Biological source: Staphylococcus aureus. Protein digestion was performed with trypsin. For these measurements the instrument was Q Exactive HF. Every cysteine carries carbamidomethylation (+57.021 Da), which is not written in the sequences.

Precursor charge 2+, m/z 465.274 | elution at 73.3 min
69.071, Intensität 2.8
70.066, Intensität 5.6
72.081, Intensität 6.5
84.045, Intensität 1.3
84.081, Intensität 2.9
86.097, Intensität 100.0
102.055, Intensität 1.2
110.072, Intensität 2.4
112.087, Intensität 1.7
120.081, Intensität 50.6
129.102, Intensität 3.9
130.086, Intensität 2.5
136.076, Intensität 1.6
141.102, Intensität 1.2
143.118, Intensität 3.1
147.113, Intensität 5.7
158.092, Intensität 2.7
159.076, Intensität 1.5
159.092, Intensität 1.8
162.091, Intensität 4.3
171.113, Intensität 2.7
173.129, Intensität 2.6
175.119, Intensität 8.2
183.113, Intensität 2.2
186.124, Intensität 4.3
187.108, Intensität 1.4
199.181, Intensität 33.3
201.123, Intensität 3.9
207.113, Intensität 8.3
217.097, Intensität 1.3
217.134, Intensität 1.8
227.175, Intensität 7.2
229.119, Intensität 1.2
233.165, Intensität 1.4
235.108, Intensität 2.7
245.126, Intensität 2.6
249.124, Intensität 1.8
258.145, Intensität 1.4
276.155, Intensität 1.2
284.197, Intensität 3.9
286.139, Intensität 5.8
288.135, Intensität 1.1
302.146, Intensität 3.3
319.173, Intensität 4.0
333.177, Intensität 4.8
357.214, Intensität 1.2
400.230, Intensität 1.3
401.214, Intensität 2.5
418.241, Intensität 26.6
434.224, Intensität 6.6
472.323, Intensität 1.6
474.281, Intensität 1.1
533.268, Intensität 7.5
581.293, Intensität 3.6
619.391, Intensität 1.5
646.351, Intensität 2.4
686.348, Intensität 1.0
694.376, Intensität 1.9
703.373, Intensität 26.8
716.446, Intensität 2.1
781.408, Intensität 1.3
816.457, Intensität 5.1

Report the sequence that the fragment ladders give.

Precursor: m/z 465.274; charge: 2+; neutral mass: 928.533 Da.

In the y series, reading runs from the C-terminus and begins at water plus a proton (19.018):
y1 175.119: +156.101 = R
y3 319.173: +144.054 = a gap (could be G + S, in either order)
y4 418.241: +99.068 = V
y5 533.268: +115.027 = D
y6 646.351: +113.083 = L/I
y7 703.373: +57.022 = G
y8 816.457: +113.084 = L/I
Interval from the last y ion to the full peptide (MH+): 113.08 = L/I

b ladder, read from the N-terminal end, beginning with a proton (1.007):
b2 227.175: +226.168 = tentatively L/I + L/I
b3 284.197: +57.022 = G

The steps fix LLGLDV<144.054>R, where a mass stands for residues that they leave open. L = Leu or Ile.

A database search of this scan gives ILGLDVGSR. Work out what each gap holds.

GS accounts for the 144.054 gap (calc. 144.053).
Total: 928.534 Da calculated, 928.533 Da from the precursor.

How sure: 99%
Matched peaks: 175.119 is y1+; 319.173 is y3+; 418.241 is y4+; 533.268 is y5+; 646.351 is y6+; 703.373 is y7+; 816.457 is y8+; 227.175 is b2+; 284.197 is b3+; 158.092 is y1-NH3+; 245.126 is y2-NH3+; 302.146 is y3-NH3+; 400.230 is y4-H2O+; 401.214 is y4-NH3+; 686.348 is y7-NH3+; 199.181 is a2+; 143.118 is int LG-CO; 171.113 is int LG; 201.123 is int LD-CO; 229.119 is int LD; 286.139 is int GLD; 72.081 is immonium V; 86.097 is immonium L/I; 112.087 is immonium R-NH3
Likely interfering peptide: FSLFTGEK/2 at m/z 464.74, with 147.113 is y1+; 235.108 is b2+; 276.155 is y2+; 333.177 is y3+; 434.224 is y4+; 581.293 is y5+; 694.376 is y6+; 781.408 is y7+